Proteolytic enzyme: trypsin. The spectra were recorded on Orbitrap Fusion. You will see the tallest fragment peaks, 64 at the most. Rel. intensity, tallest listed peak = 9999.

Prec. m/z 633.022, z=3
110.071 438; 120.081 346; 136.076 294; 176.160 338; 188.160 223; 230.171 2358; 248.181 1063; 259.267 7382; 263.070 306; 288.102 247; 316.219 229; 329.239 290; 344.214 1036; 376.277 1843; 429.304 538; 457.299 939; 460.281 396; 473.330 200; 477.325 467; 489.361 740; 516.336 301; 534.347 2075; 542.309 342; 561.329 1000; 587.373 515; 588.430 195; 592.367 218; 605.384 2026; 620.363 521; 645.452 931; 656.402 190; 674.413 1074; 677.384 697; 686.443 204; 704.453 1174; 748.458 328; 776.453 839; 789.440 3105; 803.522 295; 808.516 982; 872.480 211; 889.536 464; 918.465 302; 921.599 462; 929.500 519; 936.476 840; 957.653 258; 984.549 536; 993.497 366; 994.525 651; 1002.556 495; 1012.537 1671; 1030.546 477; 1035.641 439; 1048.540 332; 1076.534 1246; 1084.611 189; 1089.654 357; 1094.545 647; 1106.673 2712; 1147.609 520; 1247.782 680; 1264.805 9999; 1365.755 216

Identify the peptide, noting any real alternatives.
1. [+229.1629]-VMTLDM[+15.9949]GTVVAGTK[+229.1629] - 99%

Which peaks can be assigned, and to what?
[(230.17, "cleaved tag"), (329.24, "b1"), (344.21, "y5-17^2+"), (376.28, "y1"), (460.28, "b2"), (477.33, "y2"), (516.34, "y3-18"), (534.35, "y3"), (561.33, "b3"), (587.37, "y4-18"), (605.38, "y4"), (656.40, "b4-18"), (674.41, "b4"), (686.44, "y5-18"), (704.45, "y5"), (789.44, "b5"), (803.52, "y6"), (872.48, "b6-64"), (918.47, "b6-18"), (929.50, "b7-64"), (936.48, "b6"), (993.50, "b7"), (1030.55, "b8-64"), (1076.53, "b8-18"), (1094.55, "b8")]
Likely also present: [+229.1629]-NLYGVLK[+229.1629] (2+), giving b2 457.30, y2 489.36, y3 588.43, b3 620.36, y4 645.45, b4 677.38, b5 776.45, y5 808.52, b6 889.54, y6 921.60